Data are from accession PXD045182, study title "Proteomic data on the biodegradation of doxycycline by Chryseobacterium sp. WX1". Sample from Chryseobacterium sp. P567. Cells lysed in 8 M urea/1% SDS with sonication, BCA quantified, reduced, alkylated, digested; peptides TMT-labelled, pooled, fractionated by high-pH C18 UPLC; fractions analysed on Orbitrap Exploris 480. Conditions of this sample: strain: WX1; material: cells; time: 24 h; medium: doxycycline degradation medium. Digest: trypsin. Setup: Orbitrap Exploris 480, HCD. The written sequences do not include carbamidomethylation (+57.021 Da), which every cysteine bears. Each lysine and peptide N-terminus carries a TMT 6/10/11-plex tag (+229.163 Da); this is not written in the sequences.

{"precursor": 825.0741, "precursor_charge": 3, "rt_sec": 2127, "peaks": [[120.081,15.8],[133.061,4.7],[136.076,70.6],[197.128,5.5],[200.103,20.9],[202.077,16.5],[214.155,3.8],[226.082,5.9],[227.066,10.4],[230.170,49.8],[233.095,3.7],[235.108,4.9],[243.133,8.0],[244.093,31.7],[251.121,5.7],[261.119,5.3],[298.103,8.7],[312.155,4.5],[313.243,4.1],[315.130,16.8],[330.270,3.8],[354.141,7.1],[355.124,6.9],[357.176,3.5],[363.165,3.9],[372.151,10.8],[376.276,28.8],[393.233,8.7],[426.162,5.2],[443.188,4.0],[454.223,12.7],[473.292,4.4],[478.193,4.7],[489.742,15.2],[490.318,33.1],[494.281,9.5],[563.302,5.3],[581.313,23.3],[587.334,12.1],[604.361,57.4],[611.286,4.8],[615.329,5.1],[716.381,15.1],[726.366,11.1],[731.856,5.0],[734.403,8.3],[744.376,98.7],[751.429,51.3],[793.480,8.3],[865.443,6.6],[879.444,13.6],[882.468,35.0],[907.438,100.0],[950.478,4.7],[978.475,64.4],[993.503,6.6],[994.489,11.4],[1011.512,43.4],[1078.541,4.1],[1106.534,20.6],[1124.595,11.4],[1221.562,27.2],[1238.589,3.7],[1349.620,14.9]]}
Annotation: 376.276 -> y1, 490.318 -> y2, 604.361 -> y3, 751.429 -> y4, 882.468 -> y5, 1011.512 -> y6, 1124.595 -> y7, 393.233 -> b1, 494.281 -> b2, 581.313 -> b3, 744.376 -> b4, 907.438 -> b5, 978.475 -> b6, 1106.534 -> b7, 1221.562 -> b8, 1349.620 -> b9, 473.292 -> y2-NH3, 587.334 -> y3-NH3, 734.403 -> y4-NH3, 865.443 -> y5-NH3, 993.503 -> y6-H2O, 994.489 -> y6-NH3, 563.302 -> b3-H2O, 726.366 -> b4-H2O, 716.381 -> a4, 879.444 -> a5, 950.478 -> a6, 1078.541 -> a7, 200.103 -> internal-AQ, 235.108 -> internal-YA, 243.133 -> internal-IE, 244.093 -> internal-QD, 315.130 -> internal-AQD, 357.176 -> internal-DQI, 363.165 -> internal-YAQ, 372.151 -> internal-QDQ, 443.188 -> internal-AQDQ, 478.193 -> internal-YAQD, 120.081 -> F immonium, 136.076 -> Y immonium, 230.170 -> cleaved tag
Interpretation: YTSYYAQDQIEMFNNK
Certainty: 0.99
Elemental formula: C106[13C]8H167N23[15N]2O34S
Calculated mass: 2472.2037 Da
Precursor mass error: -1.3 ppm
Share of listed intensity explained: 86%
Backbone bonds with an ion: 15 of 15
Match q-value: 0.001